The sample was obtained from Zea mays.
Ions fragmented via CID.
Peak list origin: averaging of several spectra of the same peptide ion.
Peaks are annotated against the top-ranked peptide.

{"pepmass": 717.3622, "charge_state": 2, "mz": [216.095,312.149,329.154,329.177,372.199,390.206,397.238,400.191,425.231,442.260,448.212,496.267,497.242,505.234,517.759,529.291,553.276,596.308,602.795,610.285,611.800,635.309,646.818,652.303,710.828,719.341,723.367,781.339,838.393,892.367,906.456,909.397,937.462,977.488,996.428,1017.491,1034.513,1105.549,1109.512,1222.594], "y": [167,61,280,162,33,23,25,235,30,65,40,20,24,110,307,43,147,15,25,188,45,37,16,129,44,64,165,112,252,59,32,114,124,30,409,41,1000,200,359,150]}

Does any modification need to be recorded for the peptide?
Negative.

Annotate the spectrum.
390.206 -> y3 +NTR, 610.285 -> y5 +GY, 723.367 -> y6 +L, 838.393 -> y7 +D, 937.462 -> y8 +V, 1034.513 -> y9 +P, 517.759 -> y9(2+), 1105.549 -> y10 +A, 329.154 -> b3 +AAW, 400.191 -> b4 +A, 497.242 -> b5 +P, 596.308 -> b6 +V, 372.199 -> y3-H2O, 1017.491 -> y9-NH3, 216.095 -> NT internal, 312.149 -> PVD internal, 425.231 -> PVDL internal, 448.212 -> LGYN internal

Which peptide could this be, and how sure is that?
AAWAPVDLGYNTR
Posterior probability: 0.99

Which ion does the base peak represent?
The signal at m/z 1034.513 corresponds to y9, namely the last 9 residues (PVDLGYNTR), charge 1+.